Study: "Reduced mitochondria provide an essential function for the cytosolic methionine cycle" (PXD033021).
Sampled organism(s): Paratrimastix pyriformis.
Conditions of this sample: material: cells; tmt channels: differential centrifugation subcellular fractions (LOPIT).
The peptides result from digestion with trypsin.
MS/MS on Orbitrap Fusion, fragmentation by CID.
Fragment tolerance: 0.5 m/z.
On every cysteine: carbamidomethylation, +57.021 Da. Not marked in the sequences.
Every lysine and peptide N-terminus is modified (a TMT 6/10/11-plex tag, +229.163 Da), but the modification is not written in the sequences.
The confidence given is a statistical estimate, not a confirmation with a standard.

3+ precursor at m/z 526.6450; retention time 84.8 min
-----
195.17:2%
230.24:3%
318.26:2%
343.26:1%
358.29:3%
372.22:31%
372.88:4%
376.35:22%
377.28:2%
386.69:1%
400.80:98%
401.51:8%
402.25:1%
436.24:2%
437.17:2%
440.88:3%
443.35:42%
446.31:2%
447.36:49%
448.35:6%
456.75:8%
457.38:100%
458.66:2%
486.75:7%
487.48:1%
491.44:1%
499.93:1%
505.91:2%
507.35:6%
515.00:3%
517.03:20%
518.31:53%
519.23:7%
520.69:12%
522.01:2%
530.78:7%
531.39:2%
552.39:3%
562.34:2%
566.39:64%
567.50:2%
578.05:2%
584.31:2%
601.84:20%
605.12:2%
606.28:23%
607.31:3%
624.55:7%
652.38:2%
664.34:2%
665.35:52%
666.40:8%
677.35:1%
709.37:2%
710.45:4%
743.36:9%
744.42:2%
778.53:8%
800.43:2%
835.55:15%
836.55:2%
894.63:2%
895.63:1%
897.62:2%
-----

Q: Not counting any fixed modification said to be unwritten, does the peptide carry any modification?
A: No, none to report.

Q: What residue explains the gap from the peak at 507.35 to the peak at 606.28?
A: The gap equals 98.93 and corresponds to valine (V), which has a residue mass of 99.07.

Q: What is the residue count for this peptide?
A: A total of 10 residues.

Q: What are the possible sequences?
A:
- NYVHGLFAAK, probability 99%

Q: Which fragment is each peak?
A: [(372.22, "b4++"), (376.35, "y1+"), (377.28, "y1+ isotope"), (400.80, "b5++"), (447.36, "y2+"), (448.35, "y2+ isotope"), (457.38, "b6++"), (486.75, "y7++"), (507.35, "b2+"), (518.31, "y3+"), (519.23, "y3+ isotope"), (520.69, "parent-H2O+++"), (530.78, "b7++"), (566.39, "b8++"), (601.84, "b9++"), (606.28, "b3+"), (607.31, "b3+ isotope"), (665.35, "y4+"), (666.40, "y4+ isotope"), (743.36, "b4+"), (744.42, "b4+ isotope"), (778.53, "y5+"), (800.43, "b5+"), (835.55, "y6+"), (836.55, "y6+ isotope")]

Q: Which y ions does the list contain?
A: y1, y2, y3, y4, y5, y6 and y7.

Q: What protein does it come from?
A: Plant auxin-responsive GH3 (PAPYR_1798, A0ABQ8UVT7), residues 217 to 226.